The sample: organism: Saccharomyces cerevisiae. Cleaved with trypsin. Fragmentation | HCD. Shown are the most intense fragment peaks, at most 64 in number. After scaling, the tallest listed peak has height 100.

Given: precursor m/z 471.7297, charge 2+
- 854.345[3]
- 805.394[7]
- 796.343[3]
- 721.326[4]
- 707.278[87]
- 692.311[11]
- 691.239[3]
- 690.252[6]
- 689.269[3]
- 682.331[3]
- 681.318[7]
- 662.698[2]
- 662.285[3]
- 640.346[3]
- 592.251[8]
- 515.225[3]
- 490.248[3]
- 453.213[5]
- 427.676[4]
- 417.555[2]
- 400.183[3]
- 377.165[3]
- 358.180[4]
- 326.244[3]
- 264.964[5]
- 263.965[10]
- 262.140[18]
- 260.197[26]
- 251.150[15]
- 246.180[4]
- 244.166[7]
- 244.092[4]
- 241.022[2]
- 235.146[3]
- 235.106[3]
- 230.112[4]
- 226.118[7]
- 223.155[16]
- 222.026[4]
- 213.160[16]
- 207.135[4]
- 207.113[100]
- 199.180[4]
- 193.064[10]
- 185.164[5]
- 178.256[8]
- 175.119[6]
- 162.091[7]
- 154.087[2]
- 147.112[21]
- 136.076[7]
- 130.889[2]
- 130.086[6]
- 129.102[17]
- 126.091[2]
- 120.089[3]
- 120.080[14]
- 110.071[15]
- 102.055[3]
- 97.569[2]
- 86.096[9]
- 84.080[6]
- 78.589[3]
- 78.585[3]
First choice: HLSDLDDK [99%]
PTMs: none | Chemical formula: C39H63N11O16 | Calculated mass: 941.4454 Da | Matched intensity: 28% | Bonds covered: 6 of 7 | Precursor neutral mass: 941.445 Da | Residues the ladder does not order: S3-D4
Explained peaks: 84.080: imm(K-NH3), 86.096: imm(L/I), 110.071: imm(H), 129.102: y_1-H2O, 130.086: y_1-NH3, 147.112: y_1, 223.155: a_2, 251.150: b_2, 262.140: y_2, 377.165: y_3, 453.213: b_4, 490.248: y_4, 681.318: b_6, 692.311: y_6, 796.343: b_7, 805.394: y_7